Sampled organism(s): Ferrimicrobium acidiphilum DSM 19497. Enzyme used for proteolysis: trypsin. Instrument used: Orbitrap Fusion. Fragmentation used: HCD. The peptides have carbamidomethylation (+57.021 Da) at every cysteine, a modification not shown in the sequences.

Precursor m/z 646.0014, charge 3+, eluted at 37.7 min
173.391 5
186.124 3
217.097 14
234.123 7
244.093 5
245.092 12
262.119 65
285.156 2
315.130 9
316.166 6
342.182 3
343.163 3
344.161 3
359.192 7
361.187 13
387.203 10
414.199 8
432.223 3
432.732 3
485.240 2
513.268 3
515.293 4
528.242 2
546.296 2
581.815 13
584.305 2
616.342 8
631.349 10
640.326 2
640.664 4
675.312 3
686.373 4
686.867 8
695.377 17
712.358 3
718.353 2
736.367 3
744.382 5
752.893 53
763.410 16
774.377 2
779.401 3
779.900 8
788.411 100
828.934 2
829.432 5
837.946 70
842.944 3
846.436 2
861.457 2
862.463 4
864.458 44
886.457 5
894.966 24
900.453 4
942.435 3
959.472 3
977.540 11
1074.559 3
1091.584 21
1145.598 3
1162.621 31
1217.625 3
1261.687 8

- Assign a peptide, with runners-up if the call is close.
  - FNVADQVANITFTRPDK [very high]

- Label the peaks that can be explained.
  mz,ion
788.411,y14++
262.119,b2
752.893,y13++
864.458,y7
1162.621,y10
894.966,y16++
1091.584,y9
695.377,y12++
763.410,y6
581.815,y10++
361.187,b3
245.092,b2-NH3
977.540,y8
631.349,y11++
315.130,internal ADQ
686.867,y12-NH3++
1261.687,y11
414.199,internal VADQ
779.900,y14-NH3++
616.342,y5
234.123,a2
359.192,y3
744.382,y13-NH3++
244.093,internal DQ
640.664,precursor-NH3+++ isotope
515.293,y4
686.373,y12-H2O++
344.161,b3-NH3
432.732,y7++
343.163,internal DQV
1145.598,y10-NH3
1074.559,y9-NH3
432.223,b4
675.312,b6
942.435,b9-NH3
779.401,y14-H2O++
774.377,b7
546.296,y9++
640.326,precursor-NH3+++
828.934,b15-H2O++
285.156,internal NVA